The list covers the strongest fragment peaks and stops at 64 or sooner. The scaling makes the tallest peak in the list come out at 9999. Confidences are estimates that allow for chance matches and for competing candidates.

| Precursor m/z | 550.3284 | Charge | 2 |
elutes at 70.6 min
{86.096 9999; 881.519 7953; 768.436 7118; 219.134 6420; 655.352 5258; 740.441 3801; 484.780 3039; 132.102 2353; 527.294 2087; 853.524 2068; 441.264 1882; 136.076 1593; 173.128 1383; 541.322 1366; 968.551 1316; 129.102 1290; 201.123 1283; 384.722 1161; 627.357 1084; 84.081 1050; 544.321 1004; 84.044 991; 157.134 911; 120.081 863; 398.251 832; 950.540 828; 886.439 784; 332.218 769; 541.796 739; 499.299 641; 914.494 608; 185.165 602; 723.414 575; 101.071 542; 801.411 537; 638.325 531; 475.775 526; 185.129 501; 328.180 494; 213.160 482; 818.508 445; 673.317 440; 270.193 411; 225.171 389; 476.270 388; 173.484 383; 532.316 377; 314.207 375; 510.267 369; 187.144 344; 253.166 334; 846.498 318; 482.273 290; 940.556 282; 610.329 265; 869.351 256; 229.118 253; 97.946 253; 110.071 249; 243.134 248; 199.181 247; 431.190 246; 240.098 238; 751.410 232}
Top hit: RLQEQILSL (0.99)
Modified residues: none; Molecular formula: C48H86N14O15; Theoretical neutral mass: 1098.6397 Da; Backbone bonds with an ion: 7 of 8; From protein: Protein AF-17 (MLLT6, P55198); Position in protein: 735-743; Neutral mass: 1098.642 Da; Stretches of unproven order: R1-L2
What each peak is:
{86.096 9999 Imm-L/I; 881.519 7953 b7; 768.436 7118 b6; 219.134 6420 y2; 655.352 5258 b5; 740.441 3801 a6; 484.780 3039 b8++; 132.102 2353 y1; 527.294 2087 b4; 853.524 2068 a7; 441.264 1882 b7++; 136.076 1593 ?; 173.128 1383 ?; 541.322 1366 precursor-H2O++; 968.551 1316 b8; 129.102 1290 ?; 201.123 1283 y2-H2O; 384.722 1161 b6++; 627.357 1084 a5; 84.081 1050 ?; 544.321 1004 ?; 84.044 991 Imm-E-H2O; 157.134 911 ?; 120.081 863 ?; 398.251 832 b3; 950.540 828 b8-H2O; 886.439 784 ?; 332.218 769 y3; 541.796 739 ?; 499.299 641 a4; 914.494 608 ?; 185.165 602 ?; 723.414 575 ?; 101.071 542 Imm-Q; 801.411 537 ?; 638.325 531 b5-NH3; 475.775 526 b8-H2O++; 185.129 501 ?; 328.180 494 b5++; 213.160 482 ?; 818.508 445 ?; 673.317 440 ?; 270.193 411 b2; 225.171 389 ?; 476.270 388 b8-NH3++; 173.484 383 ?; 532.316 377 ?; 314.207 375 y3-H2O; 510.267 369 b4-NH3; 187.144 344 ?; 253.166 334 b2-NH3; 846.498 318 ?; 482.273 290 ?; 940.556 282 a8; 610.329 265 ?; 869.351 256 ?; 229.118 253 ?; 97.946 253 ?; 110.071 249 ?; 243.134 248 ?; 199.181 247 ?; 431.190 246 ?; 240.098 238 ?; 751.410 232 b6-NH3}

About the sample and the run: Sample organism: Homo sapiens. Sample details: run type: fraction series; strain: SK-N-MC expressing HLA-A*02:01; material: cells; health: Ewing sarcoma; treatment: interferon gamma; dose: 100 IU/mL; time: 24 h; extract: HLA class I peptides (bb7.2 immunoprecipitation); fraction: 4. The samples were not digested with a protease. Run on Orbitrap Fusion, fragmented with HCD.